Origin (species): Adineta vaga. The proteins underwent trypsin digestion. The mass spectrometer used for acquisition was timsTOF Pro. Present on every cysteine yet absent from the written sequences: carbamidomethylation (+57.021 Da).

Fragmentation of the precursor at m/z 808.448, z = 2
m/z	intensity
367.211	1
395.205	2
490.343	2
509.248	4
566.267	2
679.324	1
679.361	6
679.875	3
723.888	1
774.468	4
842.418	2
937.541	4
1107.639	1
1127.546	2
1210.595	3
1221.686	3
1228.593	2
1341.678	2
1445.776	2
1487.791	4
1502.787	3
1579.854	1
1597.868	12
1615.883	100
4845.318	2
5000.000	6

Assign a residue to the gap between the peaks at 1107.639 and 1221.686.
The gap comes to 114.047. The residue that fits is asparagine (N), residue mass 114.043.

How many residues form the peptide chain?
The peptide is 15 residues long.

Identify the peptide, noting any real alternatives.
LGSHNGLYGLDTIKK (confidence 99%)

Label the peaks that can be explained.
1615.88 → precursor
679.36 → b(7)
937.54 → y(8)
509.25 → b(5)
774.47 → y(7)
1210.60 → b(12)-H2O
679.88 → y(12)^2
1221.69 → y(11)
1502.79 → y(14)
1445.78 → y(13)
1341.68 → b(13)
842.42 → b(8)
566.27 → b(6)
1127.55 → b(11)
1228.59 → b(12)
395.21 → b(4)
367.21 → a(4)
1107.64 → y(10)

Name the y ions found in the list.
y7, y8, y10, y11, y12, y13 and y14.